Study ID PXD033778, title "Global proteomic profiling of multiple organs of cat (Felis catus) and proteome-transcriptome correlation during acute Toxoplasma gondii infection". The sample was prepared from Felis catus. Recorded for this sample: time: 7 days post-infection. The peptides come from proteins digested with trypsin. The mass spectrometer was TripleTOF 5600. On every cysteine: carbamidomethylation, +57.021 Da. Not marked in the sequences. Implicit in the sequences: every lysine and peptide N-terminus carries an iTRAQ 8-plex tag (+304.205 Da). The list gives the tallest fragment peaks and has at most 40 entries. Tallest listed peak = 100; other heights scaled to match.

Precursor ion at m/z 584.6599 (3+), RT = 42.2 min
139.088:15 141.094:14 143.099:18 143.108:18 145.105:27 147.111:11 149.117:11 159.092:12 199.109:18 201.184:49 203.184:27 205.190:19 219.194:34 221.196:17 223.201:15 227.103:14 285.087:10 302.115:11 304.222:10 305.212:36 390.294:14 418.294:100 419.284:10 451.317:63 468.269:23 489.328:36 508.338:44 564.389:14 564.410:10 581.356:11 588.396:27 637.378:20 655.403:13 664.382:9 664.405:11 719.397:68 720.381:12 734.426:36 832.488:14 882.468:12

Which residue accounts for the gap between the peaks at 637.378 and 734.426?
The gap comes to 97.048. The residue that fits is proline (P), residue mass 97.053.

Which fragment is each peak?
451.317 -> y1, 508.338 -> y2, 637.378 -> y3, 734.426 -> y4, 418.294 -> b1, 719.397 -> b3, 832.488 -> b4, 390.294 -> a1, 159.092 -> immonium W, 305.212 -> whole tag

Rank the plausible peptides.
IWDLADPEGK (0.99)

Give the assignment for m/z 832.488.
m/z 832.488 is labelled b4, which refers to the first 4 residues (IWDL), charge 1+.

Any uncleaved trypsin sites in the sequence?
Missed sites: 0.